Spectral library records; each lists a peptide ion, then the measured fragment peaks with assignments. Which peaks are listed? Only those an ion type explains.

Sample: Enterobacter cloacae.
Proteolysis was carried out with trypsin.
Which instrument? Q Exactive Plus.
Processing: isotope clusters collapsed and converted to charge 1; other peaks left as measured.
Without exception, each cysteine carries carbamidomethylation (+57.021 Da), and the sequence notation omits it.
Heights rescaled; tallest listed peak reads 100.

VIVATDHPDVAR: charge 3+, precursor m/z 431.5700
110.072:29.9 imm H / 175.119:20.8 y1
185.165:93.3 a2 / 213.160:32.1 b2
345.226:21.7 y3 / 354.142:5.2 TDH internal
425.180:4.4 ATDH internal / 557.306:100.0 y5
694.364:64.1 y6 / 809.390:18.1 y7
892.429:5.4 y8-H2O / 910.437:43.9 y8
963.467:12.7 y9-H2O / 981.477:71.2 y9
1062.530:13.7 y10-H2O / 1080.547:70.7 y10
1193.628:4.7 y11
Probability: 99%

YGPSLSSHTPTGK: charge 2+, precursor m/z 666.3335
136.074:16.5 imm Y / 185.092:7.7 PS internal
193.097:3.6 a2 / 204.135:11.2 y2
224.104:4.2 GPS-H2O internal / 242.114:3.8 GPS internal
305.182:3.8 y3 / 384.224:5.2 y4-H2O
387.168:6.0 b4-H2O / 402.236:43.4 y4
413.179:3.9 SSHT internal / 500.251:5.6 b5-H2O
503.285:12.9 y5 / 622.336:3.1 y6-H2O
640.344:7.3 y6 / 710.352:4.2 y7-NH3
727.375:12.9 y7 / 796.398:9.2 y8-H2O
814.408:45.3 y8 / 909.479:3.6 y9-H2O
912.428:5.0 b9-H2O / 927.492:23.9 y9
930.433:10.0 b9 / 996.514:3.9 y10-H2O
1014.525:26.0 y10 / 1093.569:27.8 y11-H2O
1111.578:100.0 y11 / 1150.590:19.0 y12-H2O
1168.601:62.4 y12 / 1331.661:67.9 parent
Probability: 99%

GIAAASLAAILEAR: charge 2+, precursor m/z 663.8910
115.085:3.2 AA-CO internal / 143.082:7.1 AA internal
143.118:36.5 a2 / 171.113:36.9 b2
175.119:9.1 y1 / 201.124:4.5 SL internal
214.119:4.1 AAA internal / 242.150:48.7 b3
246.156:22.0 y2 / 285.192:10.9 a4
301.149:2.5 AAAS internal / 313.188:19.9 b4
343.197:4.2 AASL internal / 356.230:12.3 a5
358.172:4.3 y3-NH3 / 375.199:11.6 y3
384.224:7.5 b5 / 443.263:4.0 a6
453.244:7.7 b6-H2O / 471.257:9.6 b6
488.284:19.4 y4 / 566.333:6.5 b7-H2O
584.341:3.0 b7 / 601.367:22.8 y5
637.365:4.9 b8-H2O / 654.884:2.6 parent-H2O^2
655.376:3.8 b8 / 672.405:55.1 y6
726.418:3.1 b9 / 743.442:100.0 y7
856.526:45.4 y8 / 943.558:97.4 y9
996.580:3.6 y10-H2O / 1014.597:75.7 y10
1085.634:34.0 y11 / 1156.670:26.1 y12
Probability: 99%